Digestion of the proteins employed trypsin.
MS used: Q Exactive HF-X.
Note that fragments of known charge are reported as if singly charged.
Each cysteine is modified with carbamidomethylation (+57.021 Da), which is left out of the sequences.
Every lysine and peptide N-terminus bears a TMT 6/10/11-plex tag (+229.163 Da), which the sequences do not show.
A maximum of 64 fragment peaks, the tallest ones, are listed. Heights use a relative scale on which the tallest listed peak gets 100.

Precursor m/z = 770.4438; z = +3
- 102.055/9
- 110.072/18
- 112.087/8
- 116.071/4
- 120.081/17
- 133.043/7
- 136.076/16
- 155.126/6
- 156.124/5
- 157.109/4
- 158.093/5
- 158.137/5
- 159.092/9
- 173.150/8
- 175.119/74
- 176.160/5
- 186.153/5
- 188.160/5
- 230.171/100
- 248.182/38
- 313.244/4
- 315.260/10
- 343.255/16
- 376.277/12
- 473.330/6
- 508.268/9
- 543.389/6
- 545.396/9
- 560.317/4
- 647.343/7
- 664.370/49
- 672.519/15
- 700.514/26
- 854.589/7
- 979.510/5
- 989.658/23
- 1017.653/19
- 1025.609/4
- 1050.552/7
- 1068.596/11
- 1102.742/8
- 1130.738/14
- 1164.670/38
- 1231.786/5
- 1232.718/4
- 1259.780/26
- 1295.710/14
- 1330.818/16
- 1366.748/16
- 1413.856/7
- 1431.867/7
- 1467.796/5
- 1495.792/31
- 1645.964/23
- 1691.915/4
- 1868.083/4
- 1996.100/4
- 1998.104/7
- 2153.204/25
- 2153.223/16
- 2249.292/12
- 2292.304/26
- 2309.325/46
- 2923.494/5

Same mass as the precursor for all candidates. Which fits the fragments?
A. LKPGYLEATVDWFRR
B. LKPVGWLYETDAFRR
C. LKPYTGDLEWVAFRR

(A)
Matched b and y ions stand at 13 for A, 4 for B and 3 for C.

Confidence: 99%
Annotated peaks: 175.119: y1, 664.370: y4, 979.510: y7, 1050.552: y8, 343.255: b1, 700.514: b2, 854.589: b4, 1017.653: b5, 1130.738: b6, 1259.780: b7, 1330.818: b8, 1431.867: b9, 1645.964: b11, 157.109: y1-H2O, 158.093: y1-NH3, 647.343: y4-NH3, 1413.856: b9-H2O, 315.260: a1, 672.519: a2, 989.658: a5, 1102.742: a6, 1231.786: a7, 2309.325: precursor, 102.055: imm. E, 112.087: imm. R-NH3, 120.081: imm. F, 136.076: imm. Y, 159.092: imm. W, 230.171: cleaved tag